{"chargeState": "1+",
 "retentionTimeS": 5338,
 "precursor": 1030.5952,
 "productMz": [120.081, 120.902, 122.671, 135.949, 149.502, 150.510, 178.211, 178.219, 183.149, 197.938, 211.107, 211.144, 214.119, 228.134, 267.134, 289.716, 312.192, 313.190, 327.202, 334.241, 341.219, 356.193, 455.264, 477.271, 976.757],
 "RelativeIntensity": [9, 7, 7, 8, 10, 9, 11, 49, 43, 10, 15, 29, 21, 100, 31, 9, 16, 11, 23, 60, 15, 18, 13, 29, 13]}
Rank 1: VQINVPITF, near certain, 99%
Modified residues: none | Chemical formula: C49H79N11O13 | Mass error: +2.0 ppm | Cleavages seen: 5 of 8 | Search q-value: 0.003 | Species: Homo sapiens
Ions assigned: 267.134 -> y2 | 477.271 -> y4 | 228.134 -> b2 | 341.219 -> b3 | 455.264 -> b4 | 312.192 -> int. PIT | 327.202 -> int. INV | 356.193 -> int. QIN | 120.081 -> imm F

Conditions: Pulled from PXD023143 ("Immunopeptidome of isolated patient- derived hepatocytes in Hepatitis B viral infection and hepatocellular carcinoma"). Organism: Homo sapiens. Recorded for this sample: extract: HLA-I bound peptides (immunoprecipitation). Proteolytic digestion was not part of the sample preparation. Instrument and fragmentation method: Orbitrap Fusion Lumos, HCD.